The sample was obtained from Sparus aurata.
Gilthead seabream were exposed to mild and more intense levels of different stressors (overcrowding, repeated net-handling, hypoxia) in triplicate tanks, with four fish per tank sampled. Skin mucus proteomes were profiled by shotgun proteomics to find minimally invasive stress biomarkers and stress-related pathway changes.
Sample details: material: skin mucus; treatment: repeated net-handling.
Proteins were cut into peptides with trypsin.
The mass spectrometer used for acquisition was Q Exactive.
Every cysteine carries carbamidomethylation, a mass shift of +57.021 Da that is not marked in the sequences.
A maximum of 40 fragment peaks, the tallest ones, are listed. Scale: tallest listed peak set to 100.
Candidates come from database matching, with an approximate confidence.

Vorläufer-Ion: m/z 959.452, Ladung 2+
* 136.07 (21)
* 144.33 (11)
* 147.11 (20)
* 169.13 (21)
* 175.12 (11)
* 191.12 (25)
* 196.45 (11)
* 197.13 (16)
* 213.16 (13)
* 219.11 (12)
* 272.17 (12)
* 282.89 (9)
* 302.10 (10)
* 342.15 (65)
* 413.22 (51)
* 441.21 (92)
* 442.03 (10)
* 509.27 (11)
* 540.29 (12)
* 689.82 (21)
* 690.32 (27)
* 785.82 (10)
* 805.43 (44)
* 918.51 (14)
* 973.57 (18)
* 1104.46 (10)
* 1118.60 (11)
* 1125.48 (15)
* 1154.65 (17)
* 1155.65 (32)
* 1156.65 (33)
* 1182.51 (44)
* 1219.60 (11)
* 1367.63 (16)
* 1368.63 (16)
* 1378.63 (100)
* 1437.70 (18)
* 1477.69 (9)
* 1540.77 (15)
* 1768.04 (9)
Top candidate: (pyro)-QVMVVPVGPTCEEYAQK
Match probability: 0.90
PTMs: cyclisation to pyroglutamate on the N-terminus; Elemental formula: C84H132N20O27S2; Cleavages seen: 7 of 16; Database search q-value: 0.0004; Protein's organism: Sparus aurata; Neutral mass: 1916.889 Da; Order taken from the database: Q1-M3, P6-V7, P9-E13, Y14-Q16
Peaks accounted for: 1378.63 y12, 441.21 b4, 342.15 b3, 413.22 a4, 1182.51 y10, 690.32 y12^2+ isotope, 169.13 internal VP-28, 136.07 Imm-Y, 689.82 y12^2+, 147.11 y1, 197.13 internal VP, 1125.48 y9, 540.29 b5, 509.27 y4, 1477.69 y13